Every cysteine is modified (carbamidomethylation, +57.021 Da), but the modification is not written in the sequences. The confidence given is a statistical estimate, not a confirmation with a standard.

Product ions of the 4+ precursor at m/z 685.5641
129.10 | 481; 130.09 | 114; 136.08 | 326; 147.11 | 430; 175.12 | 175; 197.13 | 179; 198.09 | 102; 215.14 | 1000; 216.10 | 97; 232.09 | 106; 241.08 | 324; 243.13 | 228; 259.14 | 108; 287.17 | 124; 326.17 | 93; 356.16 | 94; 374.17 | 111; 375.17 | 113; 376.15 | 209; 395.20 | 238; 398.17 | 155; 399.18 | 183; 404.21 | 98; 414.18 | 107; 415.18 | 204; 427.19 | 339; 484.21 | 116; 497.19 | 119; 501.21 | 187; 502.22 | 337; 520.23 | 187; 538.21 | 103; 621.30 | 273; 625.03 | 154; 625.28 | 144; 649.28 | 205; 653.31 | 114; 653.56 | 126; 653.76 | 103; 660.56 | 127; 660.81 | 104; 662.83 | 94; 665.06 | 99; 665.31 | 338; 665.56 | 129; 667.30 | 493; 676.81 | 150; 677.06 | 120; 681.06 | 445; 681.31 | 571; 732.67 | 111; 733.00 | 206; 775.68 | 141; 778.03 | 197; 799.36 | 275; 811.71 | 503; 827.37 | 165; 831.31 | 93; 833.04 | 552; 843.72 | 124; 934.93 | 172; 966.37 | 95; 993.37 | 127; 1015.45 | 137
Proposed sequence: ELTAEKRLEGQEEEEDNRDSSM(+15.99)K [probable, 90%]
Formula: C108H179N33O48S
Calculated monoisotopic mass: 2738.2301 Da
Mass error: -1.0 ppm
Share of listed intensity explained: 44%
Protein match: Chromogranin-A (CHGA, P10645)
Residues: 351-373
Measured neutral mass: 2738.227 Da
Assignments:
y(1)-H2O: 129.10
y(1)-NH3: 130.09
y(1): 147.11
a(2): 215.14
b(2): 243.13
b(3)-H2O: 326.17
y(7)-CH4SO++: 395.20
y(4)-CH4SO: 404.21
y(7)++: 427.19
y(13)+++: 538.21
y(21)++++: 625.03
y(21)++++ iso1: 625.28
precursor-H2O++++: 681.06
precursor-NH3++++: 681.31
y(18)+++: 732.67
y(18)+++ iso1: 733.00
y(19)+++: 775.68
y(20)+++: 799.36
y(21)+++: 833.04
b(16)-H2O++: 934.93

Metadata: Sample: Homo sapiens. Digested with trypsin. The peptide ions were fragmented by HCD.